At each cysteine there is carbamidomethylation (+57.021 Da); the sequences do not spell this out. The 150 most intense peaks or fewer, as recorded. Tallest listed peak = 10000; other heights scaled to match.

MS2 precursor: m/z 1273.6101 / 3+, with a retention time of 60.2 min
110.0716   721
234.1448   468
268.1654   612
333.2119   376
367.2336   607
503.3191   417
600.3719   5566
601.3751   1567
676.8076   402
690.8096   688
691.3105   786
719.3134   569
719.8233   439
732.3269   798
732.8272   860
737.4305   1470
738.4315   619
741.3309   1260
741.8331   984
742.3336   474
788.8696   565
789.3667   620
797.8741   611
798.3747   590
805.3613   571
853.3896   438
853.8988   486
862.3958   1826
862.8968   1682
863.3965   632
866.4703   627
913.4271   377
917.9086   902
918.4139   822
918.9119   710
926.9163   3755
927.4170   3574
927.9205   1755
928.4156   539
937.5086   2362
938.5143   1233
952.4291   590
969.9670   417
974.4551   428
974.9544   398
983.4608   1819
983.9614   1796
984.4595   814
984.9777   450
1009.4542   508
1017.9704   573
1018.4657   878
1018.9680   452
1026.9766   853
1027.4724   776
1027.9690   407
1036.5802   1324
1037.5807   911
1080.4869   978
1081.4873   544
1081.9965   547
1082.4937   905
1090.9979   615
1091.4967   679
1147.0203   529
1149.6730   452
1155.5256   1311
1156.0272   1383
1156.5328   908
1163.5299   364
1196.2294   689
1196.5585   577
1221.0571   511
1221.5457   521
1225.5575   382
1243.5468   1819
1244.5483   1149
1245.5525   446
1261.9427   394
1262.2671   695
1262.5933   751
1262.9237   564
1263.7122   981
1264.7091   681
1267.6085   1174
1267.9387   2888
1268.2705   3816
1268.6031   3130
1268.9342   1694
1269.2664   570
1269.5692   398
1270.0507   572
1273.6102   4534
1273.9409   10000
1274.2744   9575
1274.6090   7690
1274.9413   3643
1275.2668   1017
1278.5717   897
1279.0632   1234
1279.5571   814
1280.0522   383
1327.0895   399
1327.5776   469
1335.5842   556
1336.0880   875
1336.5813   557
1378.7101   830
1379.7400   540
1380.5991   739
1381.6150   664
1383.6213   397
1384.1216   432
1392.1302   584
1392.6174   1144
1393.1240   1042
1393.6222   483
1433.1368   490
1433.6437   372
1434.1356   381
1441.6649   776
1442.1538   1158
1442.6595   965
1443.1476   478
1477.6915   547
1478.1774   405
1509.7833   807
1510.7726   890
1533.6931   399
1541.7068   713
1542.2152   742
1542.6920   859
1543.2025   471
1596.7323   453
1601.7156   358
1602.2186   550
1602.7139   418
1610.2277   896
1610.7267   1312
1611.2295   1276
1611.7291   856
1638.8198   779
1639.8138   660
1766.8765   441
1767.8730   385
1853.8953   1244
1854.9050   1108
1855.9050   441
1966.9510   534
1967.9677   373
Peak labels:
- 1273.9409: precursor³⁺ M+1
- 1274.2744: precursor³⁺ M+2
- 1274.6090: precursor³⁺ M+3
- 600.3719: y6
- 1273.6102: precursor³⁺
- 1268.2705: precursor-H2O³⁺ M+2
- 926.9163: b16²⁺
- 927.4170: b16²⁺ M+1
- 1268.6031: precursor-H2O³⁺ M+3
- 1267.9387: precursor-H2O³⁺ M+1
- 937.5086: y9
- 862.3958: b15²⁺
- 983.4608: b17²⁺
- 1243.5468: b11
- 983.9614: b17²⁺ M+1
- 927.9205: b16²⁺ M+2
- 862.8968: b15²⁺ M+1
- 601.3751: y6 M+1
- 737.4305: y7
- 1156.0272: b20²⁺ M+1
- 1036.5802: y10
- 1610.7267: b28²⁺ M+1
- 1155.5256: b20²⁺
- 1611.2295: b28²⁺ M+2
- 741.3309: b13²⁺
- 1853.8953: y17
- 1279.0632: b22²⁺ M+1
- 938.5143: y9 M+1
- 1267.6085: precursor-H2O³⁺
- 1244.5483: b11 M+1
- 1854.9050: y17 M+1
- 741.8331: b13²⁺ M+1
- 1263.7122: y12
- 1080.4869: b10
- 1037.5807: y10 M+1
- 1156.5328: b20²⁺ M+2
- 1082.4937: b19-NH3²⁺
- 917.9086: b16-H2O²⁺
- 1278.5717: b22²⁺
- 1610.2277: b28²⁺
- 1018.4657: b18-NH3²⁺
- 1336.0880: b23²⁺ M+1
- 732.8272: b13-NH3²⁺
- 1611.7291: b28²⁺ M+3
- 1026.9766: b18²⁺
- 1378.7101: y13
- 918.4139: b16-H2O²⁺ M+1
- 984.4595: b17²⁺ M+2
- 1279.5571: b22²⁺ M+2
- 1509.7833: y14
- 732.3269: b13-H2O²⁺
- 691.3105: b6
- 1638.8198: y15
- 1027.4724: b18²⁺ M+1
- 1441.6649: b25²⁺
- 1542.2152: b27²⁺ M+1
- 1380.5991: b12
- 110.0716: Imm-H
- 1541.7068: b27²⁺
- 918.9119: b16-H2O²⁺ M+2
- 690.8096: b12²⁺
- 1264.7091: y12 M+1
- 1091.4967: b19²⁺ M+1
- 1639.8138: y15 M+1
- 863.3965: b15²⁺ M+2
- 866.4703: y8
- 789.3667: b14-NH3²⁺
- 738.4315: y7 M+1
- 1090.9979: b19²⁺
- 268.1654: internal-PGL
- 797.8741: b14²⁺
- 367.2336: internal-PGLV
- 798.3747: b14²⁺ M+1
- 952.4291: b8
- 1392.1302: b24²⁺
- 1017.9704: b18-H2O²⁺
- 1270.0507: b22-NH3²⁺
- 805.3613: b7
- 788.8696: b14-H2O²⁺
- 1336.5813: b23²⁺ M+2
- 1335.5842: b23²⁺
- 1602.2186: b28-NH3²⁺ M+1
- 1081.4873: b10 M+1
- 928.4156: b16²⁺ M+3
- 1147.0203: b20-NH3²⁺
- 1221.0571: b21²⁺
- 1009.4542: b9
- 1433.1368: b25-NH3²⁺
- 853.8988: b15-H2O²⁺ M+1
- 742.3336: b13²⁺ M+2
- 234.1448: y2
- 1018.9680: b18-NH3²⁺ M+1
- 1149.6730: y11
- 1245.5525: b11 M+2
- 1855.9050: y17 M+2
- 1766.8765: y16
- 853.3896: b15-H2O²⁺
- 1384.1216: b24-NH3²⁺ M+1
- 974.4551: b17-H2O²⁺
- 1602.7139: b28-NH3²⁺ M+2
- 503.3191: y5
- 1027.9690: b18²⁺ M+2
- 1327.0895: b23-NH3²⁺
- 1269.5692: b22-H2O²⁺
- 974.9544: b17-H2O²⁺ M+1
- 1383.6213: b24-NH3²⁺
- 1767.8730: y16 M+1
- 1280.0522: b22²⁺ M+3
- 1434.1356: b25-NH3²⁺ M+2
- 333.2119: y3
- 1433.6437: b25-NH3²⁺ M+1
- 1601.7156: b28-NH3²⁺
Shortlist:
1) ERSGNFNFGAYHTLEEISQEMDNLVAEHPGLVSK 0.98
Mods: none | Calculated mass: 3817.8006 Da | Backbone bonds with an ion: 26 of 33 | Protein: Carboxypeptidase A2 (CPA2, P48052) | Observed mass: 3817.808 Da | Residues the ladder does not order: E1-F6, G30-L31, S33-K34

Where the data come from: The sample under study is from Homo sapiens. The protease used was trypsin. Fragmentation technique: HCD.